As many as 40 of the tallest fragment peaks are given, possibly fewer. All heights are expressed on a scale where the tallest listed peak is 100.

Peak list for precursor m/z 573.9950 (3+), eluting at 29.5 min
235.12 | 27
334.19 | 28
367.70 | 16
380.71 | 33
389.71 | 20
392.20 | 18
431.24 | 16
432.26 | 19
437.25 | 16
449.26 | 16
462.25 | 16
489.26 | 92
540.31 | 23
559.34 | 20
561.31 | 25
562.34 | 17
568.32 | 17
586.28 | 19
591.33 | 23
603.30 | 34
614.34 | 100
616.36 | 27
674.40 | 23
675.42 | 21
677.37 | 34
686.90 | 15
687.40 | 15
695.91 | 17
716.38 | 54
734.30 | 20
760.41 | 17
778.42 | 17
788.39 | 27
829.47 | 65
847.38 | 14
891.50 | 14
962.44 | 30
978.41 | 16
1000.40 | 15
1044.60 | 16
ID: SNKPIHTIILNPHVH
Confidence: secure
Modifications: none
Elemental formula: C78H126N24O20
Monoisotopic mass: 1718.9580 Da
Precursor error: +3.0 ppm
Backbone bonds with an ion: 9 of 14
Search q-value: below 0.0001
Source protein: Calcium/calmodulin-dependent protein kinase type II subunit delta (CAMK2D, Q13557)
Location: 406-420
Protein's organism: Homo sapiens
Termini: one end was not made by the enzyme
Annotation:
  489.26 y4
  829.47 y7
  716.38 y6
  677.37 b6
  603.30 y5
  380.71 b7-H2O++
  334.19 internal-PHV
  235.12 internal-PH
  616.36 b11++
  540.31 b5
  675.42 internal-PIHTII
  559.34 b10++
  389.71 b7++
  586.28 y5-NH3
  392.20 y3
  568.32 p-NH3+++
  695.91 y12++
  778.42 b7
  760.41 b7-H2O
  462.25 internal-LNPH
  437.25 b8-H2O++
  687.40 y12-NH3++
  686.90 y12-H2O++
  891.50 b8

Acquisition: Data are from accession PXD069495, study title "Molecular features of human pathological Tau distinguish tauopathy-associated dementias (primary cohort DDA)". Sample: Homo sapiens. The sample: material: cerebral cortex; clinical group: chronic traumatic encephalopathy; extract: sarkosyl-insoluble fraction. Proteolytic enzyme: trypsin. Which instrument? timsTOF Pro.